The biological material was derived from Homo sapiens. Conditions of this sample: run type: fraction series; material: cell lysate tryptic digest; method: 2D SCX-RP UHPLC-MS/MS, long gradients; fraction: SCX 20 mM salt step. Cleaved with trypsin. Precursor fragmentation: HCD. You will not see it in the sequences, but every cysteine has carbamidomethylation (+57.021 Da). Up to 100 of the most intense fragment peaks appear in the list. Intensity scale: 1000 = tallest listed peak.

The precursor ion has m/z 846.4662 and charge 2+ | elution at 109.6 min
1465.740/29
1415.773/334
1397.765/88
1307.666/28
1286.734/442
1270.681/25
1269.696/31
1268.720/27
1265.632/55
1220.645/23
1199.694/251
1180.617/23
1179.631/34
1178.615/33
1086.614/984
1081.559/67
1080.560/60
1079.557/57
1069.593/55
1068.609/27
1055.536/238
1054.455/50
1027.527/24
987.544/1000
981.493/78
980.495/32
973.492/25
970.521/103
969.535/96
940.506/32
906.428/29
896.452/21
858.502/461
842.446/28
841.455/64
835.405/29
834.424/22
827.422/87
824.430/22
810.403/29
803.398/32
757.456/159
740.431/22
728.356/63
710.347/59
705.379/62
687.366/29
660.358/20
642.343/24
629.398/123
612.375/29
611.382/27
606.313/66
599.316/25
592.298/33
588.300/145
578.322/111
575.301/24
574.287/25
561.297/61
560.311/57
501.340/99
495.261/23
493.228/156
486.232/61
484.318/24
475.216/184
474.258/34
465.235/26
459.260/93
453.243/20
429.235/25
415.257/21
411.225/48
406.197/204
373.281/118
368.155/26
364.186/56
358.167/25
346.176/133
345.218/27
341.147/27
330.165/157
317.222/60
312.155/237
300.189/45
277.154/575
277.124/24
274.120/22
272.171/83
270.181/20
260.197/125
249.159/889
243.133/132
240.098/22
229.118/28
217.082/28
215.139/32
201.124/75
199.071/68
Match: YLESLVQ[Deamidated]TQQQLIK
P(correct): 99%
Modifications: deamidation on Q7; Molecular formula: C76H126N18O25; Monoisotopic mass: 1690.9142 Da; Precursor error: +2.2 ppm; Share of listed intensity explained: 76%; Protein: Sorting nexin-2 (SNX2, O60749); Protein's organism: Homo sapiens; Precursor neutral mass: 1690.918 Da; Order not fixed by the main ion series: Y1-L2, I13-K14
Fragment annotation: {"y8": 987.544, "y9": 1086.614, "a2": 249.159, "b2": 277.154, "y7": 858.502, "y11": 1286.734, "y12": 1415.773, "y10": 1199.694, "int. LES-H2O": 312.155, "b3": 406.197, "b4-H2O": 475.216, "y6": 757.456, "int. LES": 330.165, "b4": 493.228, "b5-H2O": 588.300, "int. LE": 243.133, "y2": 260.197, "y5": 629.398, "y3": 373.281, "a5": 578.322, "y8-NH3": 970.521, "y4": 501.340, "y8-H2O": 969.535, "y12-H2O": 1397.765, "int. SL": 201.124, "int. ES-H2O": 199.071, "b5": 606.313, "b6": 705.379, "int. TQQQ": 486.232, "y9-NH3": 1069.593, "int. SLV": 300.189, "int. LE-CO": 215.139, "y11-NH3": 1269.696, "y5-NH3": 612.375, "b6-H2O": 687.366, "int. ES": 217.082, "int. VQ[Deamidated]": 229.118, "y11-H2O": 1268.720, "y9-H2O": 1068.609, "a4": 465.235, "int. ESLV": 429.235, "y6-NH3": 740.431, "b7": 834.424}